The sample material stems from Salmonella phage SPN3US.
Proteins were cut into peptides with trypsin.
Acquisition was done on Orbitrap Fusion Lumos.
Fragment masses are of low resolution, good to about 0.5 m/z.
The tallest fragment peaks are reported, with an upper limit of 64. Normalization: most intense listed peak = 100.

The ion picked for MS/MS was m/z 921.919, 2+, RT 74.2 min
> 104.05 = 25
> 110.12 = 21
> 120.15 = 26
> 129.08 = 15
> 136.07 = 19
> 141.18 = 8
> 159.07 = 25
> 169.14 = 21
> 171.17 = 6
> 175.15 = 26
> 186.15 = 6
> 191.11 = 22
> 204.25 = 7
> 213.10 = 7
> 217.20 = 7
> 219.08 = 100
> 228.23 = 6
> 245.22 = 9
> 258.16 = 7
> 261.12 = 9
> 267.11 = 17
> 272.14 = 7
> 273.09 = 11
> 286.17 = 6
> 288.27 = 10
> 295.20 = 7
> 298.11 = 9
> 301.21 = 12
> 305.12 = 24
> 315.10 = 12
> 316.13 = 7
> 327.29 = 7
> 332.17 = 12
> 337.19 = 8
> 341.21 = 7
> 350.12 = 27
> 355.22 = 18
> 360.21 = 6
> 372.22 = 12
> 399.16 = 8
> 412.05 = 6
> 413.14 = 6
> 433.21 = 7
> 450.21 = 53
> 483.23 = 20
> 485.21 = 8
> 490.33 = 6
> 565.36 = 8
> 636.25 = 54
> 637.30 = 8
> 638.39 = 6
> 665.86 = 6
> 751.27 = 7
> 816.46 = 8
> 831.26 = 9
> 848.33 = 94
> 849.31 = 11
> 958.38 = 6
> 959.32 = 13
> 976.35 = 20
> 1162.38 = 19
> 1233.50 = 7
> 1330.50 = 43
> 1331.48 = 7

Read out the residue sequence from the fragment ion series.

The neutral mass of the precursor (m/z 921.919, 2+) is 1841.823 Da.

y ladder as read from the C-terminus, with water plus a proton (19.018) as the base:
y1 175.15: +156.13 = R
y3 450.21: +275.06 = possibly C(+57.02) + D, or F + K/Q, or K/Q + M(+15.99)
y4 565.36: +115.15 = D
y5 636.25: +70.89 = A
y6 751.27: +115.02 = D
y7 848.33: +97.06 = P
y8 976.35: +128.02 = K/Q
y9 1162.38: +186.03 = W
y10 1233.50: +71.12 = A
y11 1330.50: +97.00 = P
MH+ - last y ion: 512.33 = a gap, not read here

b ions read from the N-terminal end; the starting point is a proton (1.007):
b2 219.08: +218.07 = possibly A + F, or A + M(+15.99), or M + S
b3 350.12: +131.04 = M

Given the precursor mass, the b ion at 350.12 and the y ion at 1330.50 break bonds that are 163.22 apart: Y

These singly charged ions give only part of the sequence: {218.07}MYPAW(K/Q)PDAD{275.06}R.

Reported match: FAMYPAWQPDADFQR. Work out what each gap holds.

- FA: calculated 218.106, observed 218.07
- FQ: calculated 275.127, observed 275.06
Whole peptide: calculated 1841.820 Da, measured 1841.823.

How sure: secure
Peak assignments: 175.15 is y1, 450.21 is y3, 565.36 is y4, 636.25 is y5, 751.27 is y6, 848.33 is y7, 976.35 is y8, 1162.38 is y9, 1233.50 is y10, 1330.50 is y11, 665.86 is y11++, 219.08 is b2, 350.12 is b3, 286.17 is y2-NH3, 433.21 is y3-NH3, 831.26 is y7-NH3, 958.38 is y8-H2O, 959.32 is y8-NH3, 332.17 is b3-H2O, 191.11 is a2, 485.21 is a4, 104.05 is imm M, 136.07 is imm Y, 159.07 is imm W, 637.30 is y5 13C, 1331.48 is y11 13C